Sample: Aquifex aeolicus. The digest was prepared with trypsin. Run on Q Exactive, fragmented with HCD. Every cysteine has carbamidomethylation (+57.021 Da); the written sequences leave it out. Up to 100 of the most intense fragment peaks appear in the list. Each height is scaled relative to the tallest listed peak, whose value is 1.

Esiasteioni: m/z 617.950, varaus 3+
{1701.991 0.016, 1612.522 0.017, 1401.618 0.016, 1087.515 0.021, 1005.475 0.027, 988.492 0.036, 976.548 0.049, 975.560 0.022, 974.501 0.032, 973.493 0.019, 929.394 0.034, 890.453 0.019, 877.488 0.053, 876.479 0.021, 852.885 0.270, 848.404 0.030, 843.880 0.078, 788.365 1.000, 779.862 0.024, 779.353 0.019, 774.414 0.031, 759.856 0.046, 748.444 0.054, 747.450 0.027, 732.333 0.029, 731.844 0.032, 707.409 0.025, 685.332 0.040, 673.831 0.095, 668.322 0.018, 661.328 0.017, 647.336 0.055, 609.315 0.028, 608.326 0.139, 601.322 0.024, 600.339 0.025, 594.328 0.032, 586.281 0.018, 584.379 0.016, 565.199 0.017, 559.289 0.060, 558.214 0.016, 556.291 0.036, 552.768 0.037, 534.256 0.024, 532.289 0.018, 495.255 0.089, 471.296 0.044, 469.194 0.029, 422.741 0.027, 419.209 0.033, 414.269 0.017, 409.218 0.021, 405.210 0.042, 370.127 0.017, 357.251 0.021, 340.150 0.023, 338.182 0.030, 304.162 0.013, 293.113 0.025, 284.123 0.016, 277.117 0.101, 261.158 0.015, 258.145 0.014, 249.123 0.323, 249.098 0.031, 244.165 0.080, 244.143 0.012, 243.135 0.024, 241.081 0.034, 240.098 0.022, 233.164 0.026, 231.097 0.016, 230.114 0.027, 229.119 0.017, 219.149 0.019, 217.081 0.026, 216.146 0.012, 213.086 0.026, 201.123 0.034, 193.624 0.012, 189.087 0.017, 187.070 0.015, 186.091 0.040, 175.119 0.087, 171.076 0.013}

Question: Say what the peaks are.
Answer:
* 175.12 = y1
* 187.07 = int EG
* 201.12 = int ID-28
* 213.09 = int ET-18
* 229.12 = int ID
* 231.10 = int ET
* 243.14 = int EI
* 249.12 = a2
* 277.12 = b2
* 304.16 = y2
* 405.21 = y3
* 495.26 = y8(2+)
* 534.26 = y4
* 552.77 = y9(2+)
* 609.32 = y10(2+)
* 647.34 = y5
* 673.83 = y11(2+)
* 759.86 = y13(2+)
* 788.37 = y14(2+)
* 843.88 = y15-18(2+)
* 852.89 = y15(2+)

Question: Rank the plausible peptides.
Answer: FEGGDEIDRADLETER
Confidence: very high

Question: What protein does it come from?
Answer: RNA polymerase-binding transcription factor DksA (dksA, O67865), residues 39 to 54.